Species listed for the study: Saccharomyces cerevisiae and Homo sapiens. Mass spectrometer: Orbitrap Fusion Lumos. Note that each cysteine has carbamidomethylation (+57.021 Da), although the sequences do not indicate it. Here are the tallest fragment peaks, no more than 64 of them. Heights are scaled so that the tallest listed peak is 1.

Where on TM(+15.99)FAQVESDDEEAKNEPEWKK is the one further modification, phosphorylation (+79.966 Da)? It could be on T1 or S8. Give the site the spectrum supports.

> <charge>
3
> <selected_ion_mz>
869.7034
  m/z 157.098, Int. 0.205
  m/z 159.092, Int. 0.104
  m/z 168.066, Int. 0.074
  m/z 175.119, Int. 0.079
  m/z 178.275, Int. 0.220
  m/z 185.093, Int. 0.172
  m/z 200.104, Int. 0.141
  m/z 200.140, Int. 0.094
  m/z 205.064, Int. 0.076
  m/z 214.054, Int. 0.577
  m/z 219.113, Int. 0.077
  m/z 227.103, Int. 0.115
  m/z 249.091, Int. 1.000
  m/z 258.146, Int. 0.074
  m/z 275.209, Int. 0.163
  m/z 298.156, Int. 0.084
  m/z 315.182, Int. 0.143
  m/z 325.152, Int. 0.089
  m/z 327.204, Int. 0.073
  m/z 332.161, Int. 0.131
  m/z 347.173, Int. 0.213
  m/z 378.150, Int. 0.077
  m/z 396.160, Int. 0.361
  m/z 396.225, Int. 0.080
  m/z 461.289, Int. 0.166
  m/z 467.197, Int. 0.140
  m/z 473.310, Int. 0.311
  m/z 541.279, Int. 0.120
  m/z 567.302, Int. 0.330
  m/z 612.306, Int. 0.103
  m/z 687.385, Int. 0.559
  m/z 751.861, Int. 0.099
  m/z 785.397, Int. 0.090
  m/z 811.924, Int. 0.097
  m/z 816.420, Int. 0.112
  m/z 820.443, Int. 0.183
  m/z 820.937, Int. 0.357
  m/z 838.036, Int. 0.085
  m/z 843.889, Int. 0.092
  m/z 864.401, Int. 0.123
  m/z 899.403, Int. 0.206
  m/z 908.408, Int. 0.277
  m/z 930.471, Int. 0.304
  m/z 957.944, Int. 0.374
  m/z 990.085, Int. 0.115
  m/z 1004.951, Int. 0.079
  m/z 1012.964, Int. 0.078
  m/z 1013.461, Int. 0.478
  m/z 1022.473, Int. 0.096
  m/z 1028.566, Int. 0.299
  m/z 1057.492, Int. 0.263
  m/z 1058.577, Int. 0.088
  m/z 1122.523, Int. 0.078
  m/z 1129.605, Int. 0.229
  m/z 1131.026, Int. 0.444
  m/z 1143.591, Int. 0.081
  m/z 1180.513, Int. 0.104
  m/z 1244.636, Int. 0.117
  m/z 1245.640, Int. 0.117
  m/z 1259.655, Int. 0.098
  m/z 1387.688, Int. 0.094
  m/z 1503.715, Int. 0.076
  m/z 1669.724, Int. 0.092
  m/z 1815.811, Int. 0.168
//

S8 is the modified position, so the peptide reads TM(+15.99)FAQVES(+79.97)DDEEAKNEPEWKK. Judged by b(2) at 249.091, b(3) at 396.160 and b(4) at 467.197, the fit is to S8 and not to T1.

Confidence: 99%
Peak assignments: [(159.092, "imm W"), (185.093, "b(2)-CH4SO"), (200.104, "internal AQ"), (200.140, "internal AK"), (219.113, "internal FA"), (227.103, "internal EP"), (249.091, "b(2)"), (275.209, "y(2)"), (315.182, "internal WK"), (332.161, "b(3)-CH4SO"), (347.173, "internal FAQ"), (378.150, "b(3)-H2O"), (396.160, "b(3)"), (461.289, "y(3)"), (467.197, "b(4)"), (541.279, "internal PEWK"), (687.385, "y(5)"), (751.861, "y(12)²⁺"), (816.420, "y(6)"), (843.889, "y(14)-H3PO4²⁺"), (908.408, "y(15)-H3PO4²⁺"), (930.471, "y(7)"), (957.944, "y(16)-H3PO4²⁺"), (1057.492, "y(18)-H3PO4²⁺"), (1129.605, "y(9)"), (1131.026, "y(19)-H3PO4²⁺"), (1387.688, "y(11)"), (1815.811, "y(15)-H3PO4")]